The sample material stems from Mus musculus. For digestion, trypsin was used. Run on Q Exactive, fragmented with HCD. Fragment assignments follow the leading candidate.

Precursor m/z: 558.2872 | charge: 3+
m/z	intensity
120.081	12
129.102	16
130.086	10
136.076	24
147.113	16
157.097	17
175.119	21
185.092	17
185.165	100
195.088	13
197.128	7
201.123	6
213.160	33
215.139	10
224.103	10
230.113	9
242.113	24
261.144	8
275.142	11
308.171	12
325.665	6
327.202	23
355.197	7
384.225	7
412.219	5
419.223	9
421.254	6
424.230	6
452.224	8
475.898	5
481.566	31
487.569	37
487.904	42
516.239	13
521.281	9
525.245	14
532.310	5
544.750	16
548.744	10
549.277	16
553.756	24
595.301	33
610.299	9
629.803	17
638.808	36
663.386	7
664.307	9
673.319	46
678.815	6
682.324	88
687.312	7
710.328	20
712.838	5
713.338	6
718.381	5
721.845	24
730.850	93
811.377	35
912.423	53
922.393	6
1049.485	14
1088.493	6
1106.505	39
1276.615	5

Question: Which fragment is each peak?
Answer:
120.081 → imm F
157.097 → internal-PS-CO
175.119 → y1
185.092 → internal-PS
185.165 → a2
195.088 → internal-GH
213.160 → b2
224.103 → internal-PSG-H2O
242.113 → internal-PSG
308.171 → internal-IGH
355.197 → internal-LPSG
412.219 → internal-PSGIG
487.569 → y13³⁺
487.904 → y13³⁺ 13C
516.239 → y8-H2O²⁺
525.245 → y8²⁺
544.750 → y9-H2O²⁺
549.277 → internal-PSGIGH
553.756 → y9²⁺
595.301 → y4
610.299 → y10²⁺
629.803 → y11-H2O²⁺
638.808 → y11²⁺
673.319 → y12-H2O²⁺
682.324 → y12²⁺
710.328 → y5
721.845 → y13-H2O²⁺
730.850 → y13²⁺
811.377 → y6
912.423 → y7
1049.485 → y8
1088.493 → y9-H2O
1106.505 → y9
1276.615 → y11

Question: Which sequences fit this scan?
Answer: VLPSGIGHTTN[+0.9840]C[+57.0215]FLR
Estimated probability: 0.99